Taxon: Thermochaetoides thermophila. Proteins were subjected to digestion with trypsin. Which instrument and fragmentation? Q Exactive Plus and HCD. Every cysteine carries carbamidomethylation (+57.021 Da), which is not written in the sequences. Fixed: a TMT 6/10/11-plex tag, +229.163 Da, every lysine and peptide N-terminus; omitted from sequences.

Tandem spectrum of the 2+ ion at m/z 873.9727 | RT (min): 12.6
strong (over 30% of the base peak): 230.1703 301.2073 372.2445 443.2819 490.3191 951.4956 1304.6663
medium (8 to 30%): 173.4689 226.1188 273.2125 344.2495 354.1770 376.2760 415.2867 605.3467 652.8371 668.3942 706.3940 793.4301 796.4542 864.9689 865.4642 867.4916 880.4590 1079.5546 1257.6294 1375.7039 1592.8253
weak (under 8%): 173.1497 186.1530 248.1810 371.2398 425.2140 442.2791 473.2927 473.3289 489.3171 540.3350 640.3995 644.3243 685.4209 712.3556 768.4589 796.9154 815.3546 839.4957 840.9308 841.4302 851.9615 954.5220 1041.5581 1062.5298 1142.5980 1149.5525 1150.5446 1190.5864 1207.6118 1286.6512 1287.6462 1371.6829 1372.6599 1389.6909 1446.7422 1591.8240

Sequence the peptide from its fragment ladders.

The precursor ion (m/z 873.9727, charge 2+) has a neutral mass of 1745.931 Da.

y series, C-terminal end first, starting from the mass of water plus a proton (19.018):
y1 376.2760: +357.2582 = K(+229.16)
y2 490.3191: +114.0431 = N
y3 605.3467: +115.0276 = D
y4 706.3940: +101.0473 = T
y5 793.4301: +87.0361 = S
y6 880.4590: +87.0289 = S
y7 951.4956: +71.0366 = A
y8 1079.5546: +128.0590 = Q
y9 1207.6118: +128.0572 = Q
y10 1304.6663: +97.0545 = P
y11 1375.7039: +71.0376 = A
y12 1446.7422: +71.0383 = A
From the last y ion to the whole peptide (MH+): 300.20 = A with the terminal +229.16

From a start of one proton (1.007), the b ions read from the N-terminal end:
b1 301.2073: +300.2000 = A with the terminal +229.16
b2 372.2445: +71.0372 = A
b3 443.2819: +71.0374 = A
b4 540.3350: +97.0531 = P
b5 668.3942: +128.0592 = Q
b6 796.4542: +128.0600 = Q
b7 867.4916: +71.0374 = A
b8 954.5220: +87.0304 = S
b9 1041.5581: +87.0361 = S
b10 1142.5980: +101.0399 = T
b11 1257.6294: +115.0314 = D
b12 1371.6829: +114.0535 = N
Last b -> MH+ - H2O (whole peptide): 357.24 = K(+229.16)

The match is AAAPQQASSTDNK (calculated mass 1745.931 Da).

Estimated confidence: 99%
Peaks accounted for:
226.1188  internal PQ
230.1703  whole tag
273.2125  a1
301.2073  b1
344.2495  a2
354.1770  internal PQQ
372.2445  b2
376.2760  y1
415.2867  a3
425.2140  internal APQQ
443.2819  b3
473.2927  y2-NH3
490.3191  y2
540.3350  b4
605.3467  y3
640.3995  a5
644.3243  y10-NH3++
652.8371  y10++
668.3942  b5
706.3940  y4
768.4589  a6
793.4301  y5
796.4542  b6
839.4957  a7
864.9689  precursor-H2O++
865.4642  precursor-NH3++
867.4916  b7
880.4590  y6
951.4956  y7
954.5220  b8
1041.5581  b9
1062.5298  y8-NH3
1079.5546  y8
1142.5980  b10
1190.5864  y9-NH3
1207.6118  y9
1257.6294  b11
1286.6512  y10-H2O
1287.6462  y10-NH3
1304.6663  y10
1371.6829  b12
1375.7039  y11
1446.7422  y12